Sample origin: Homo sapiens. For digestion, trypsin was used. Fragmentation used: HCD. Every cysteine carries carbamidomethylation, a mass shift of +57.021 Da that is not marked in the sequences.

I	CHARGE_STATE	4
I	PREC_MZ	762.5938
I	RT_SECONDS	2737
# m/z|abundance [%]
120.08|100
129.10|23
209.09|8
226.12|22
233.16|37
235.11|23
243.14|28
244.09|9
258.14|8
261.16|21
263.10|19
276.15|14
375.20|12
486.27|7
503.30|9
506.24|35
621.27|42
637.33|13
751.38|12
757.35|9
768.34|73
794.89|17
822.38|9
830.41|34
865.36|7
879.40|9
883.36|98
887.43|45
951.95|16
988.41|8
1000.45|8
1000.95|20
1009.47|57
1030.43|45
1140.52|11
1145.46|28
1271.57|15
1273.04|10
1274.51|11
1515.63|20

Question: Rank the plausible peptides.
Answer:
* LFNKPSIDDSRPMSANEDFDFDTEEK	very strong

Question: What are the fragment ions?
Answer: 276.15 = y2 | 506.24 = y4 | 621.27 = y5 | 768.34 = y6 | 883.36 = y7 | 1030.43 = y8 | 1145.46 = y9 | 1274.51 = y10 | 1273.04 = y22 2+ | 261.16 = b2 | 375.20 = b3 | 503.30 = b4 | 637.33 = b11 2+ | 751.38 = b13 2+ | 794.89 = b14 2+ | 830.41 = b15 2+ | 887.43 = b16 2+ | 951.95 = b17 2+ | 1009.47 = b18 2+ | 1140.52 = b20 2+ | 1271.57 = b22 2+ | 129.10 = y1-H2O | 258.14 = y2-H2O | 865.36 = y7-H2O | 243.14 = b2-H2O | 486.27 = b4-NH3 | 1000.45 = b18-H2O 2+ | 1000.95 = b18-NH3 2+ | 233.16 = a2 | 235.11 = DF-CO internal | 244.09 = NE internal | 263.10 = DF internal | 120.08 = Imm-F

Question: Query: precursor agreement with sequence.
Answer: -1.3 ppm, based on a calculated m/z of 762.5948.

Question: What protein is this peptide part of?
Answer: Putative ankyrin repeat domain-containing protein 26-like protein (ANKRD26P1, Q6NSI1), residues 267 to 292.